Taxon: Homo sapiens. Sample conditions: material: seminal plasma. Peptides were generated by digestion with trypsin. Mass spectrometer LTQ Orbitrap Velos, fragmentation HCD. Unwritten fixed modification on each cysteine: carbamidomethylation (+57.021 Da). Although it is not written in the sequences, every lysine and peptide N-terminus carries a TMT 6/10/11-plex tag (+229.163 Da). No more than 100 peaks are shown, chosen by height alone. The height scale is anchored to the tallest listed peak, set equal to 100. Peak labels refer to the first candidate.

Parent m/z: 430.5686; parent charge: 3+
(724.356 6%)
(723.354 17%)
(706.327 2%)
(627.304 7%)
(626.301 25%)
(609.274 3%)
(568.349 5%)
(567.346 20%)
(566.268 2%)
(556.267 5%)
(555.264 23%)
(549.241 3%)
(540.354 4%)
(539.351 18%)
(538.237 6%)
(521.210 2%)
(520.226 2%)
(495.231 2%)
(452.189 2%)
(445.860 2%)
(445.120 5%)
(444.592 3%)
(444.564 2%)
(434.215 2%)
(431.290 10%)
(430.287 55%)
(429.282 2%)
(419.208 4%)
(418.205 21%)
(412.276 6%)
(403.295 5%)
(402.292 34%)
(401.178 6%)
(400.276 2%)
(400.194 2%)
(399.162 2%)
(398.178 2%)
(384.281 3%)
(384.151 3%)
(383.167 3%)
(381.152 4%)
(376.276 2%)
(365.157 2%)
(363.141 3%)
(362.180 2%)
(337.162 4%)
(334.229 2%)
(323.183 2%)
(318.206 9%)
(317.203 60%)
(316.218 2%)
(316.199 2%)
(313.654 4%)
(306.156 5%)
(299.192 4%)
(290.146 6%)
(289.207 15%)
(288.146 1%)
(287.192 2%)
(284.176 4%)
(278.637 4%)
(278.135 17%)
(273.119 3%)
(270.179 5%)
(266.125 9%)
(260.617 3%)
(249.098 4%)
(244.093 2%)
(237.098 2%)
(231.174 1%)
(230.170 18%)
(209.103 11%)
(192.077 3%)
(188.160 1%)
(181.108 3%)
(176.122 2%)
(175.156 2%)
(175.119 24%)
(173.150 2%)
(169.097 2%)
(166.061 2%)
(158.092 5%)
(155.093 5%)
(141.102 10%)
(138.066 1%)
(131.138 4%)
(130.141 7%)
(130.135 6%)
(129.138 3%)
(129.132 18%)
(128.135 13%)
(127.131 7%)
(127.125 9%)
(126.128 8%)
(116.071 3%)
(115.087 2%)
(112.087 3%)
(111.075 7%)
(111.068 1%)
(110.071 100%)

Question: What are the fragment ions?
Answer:
- 175.119: y1 +R
- 290.146: y2 +D
- 418.205: y3 +Q
- 555.264: y4 +H
- 278.135: y4++
- 626.301: y5 +A
- 313.654: y5++
- 723.354: y6 +P
- 362.180: y6++
- 317.203: b1 +S
- 567.346: b3 +LH
- 284.176: b3++
- 158.092: y1-NH3
- 273.119: y2-NH3
- 400.194: y3-H2O
- 401.178: y3-NH3
- 538.237: y4-NH3
- 609.274: y5-NH3
- 706.327: y6-NH3
- 412.276: b2-H2O
- 289.207: a1
- 402.292: a2
- 539.351: a3
- 141.102: int(PA-CO)
- 169.097: int(PA)
- 181.108: int(AH-CO)
- 209.103: int(AH)
- 244.093: int(QD)
- 266.125: int(HQ)
- 306.156: int(HPA)
- 337.162: int(AHQ)
- 381.152: int(HQD)
- 434.215: int(PAHQ)
- 452.189: int(AHQD)
- 549.241: int(PAHQD)
- 110.071: immonium H
- 112.087: immonium R-NH3
- 230.170: cleaved tag
- 126.128: reporter
- 127.125: reporter
- 127.131: reporter
- 128.135: reporter
- 129.132: reporter
- 129.138: reporter
- 130.135: reporter
- 130.141: reporter
- 131.138: reporter
- 111.075: immonium H iso1
- 176.122: y1 iso1
- 231.174: cleaved tag iso1
- 278.637: y4++ iso1
- 318.206: b1 iso1
- 403.295: a2 iso1
- 419.208: y3 iso1
- 540.354: a3 iso1
- 556.267: y4 iso1
- 568.349: b3 iso1
- 627.304: y5 iso1
- 724.356: y6 iso1

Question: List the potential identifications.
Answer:
1. SLHPAHQDR: confident, 99%

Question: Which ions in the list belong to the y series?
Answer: y1, y2, y3, y4, y5 and y6.

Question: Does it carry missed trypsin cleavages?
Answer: None.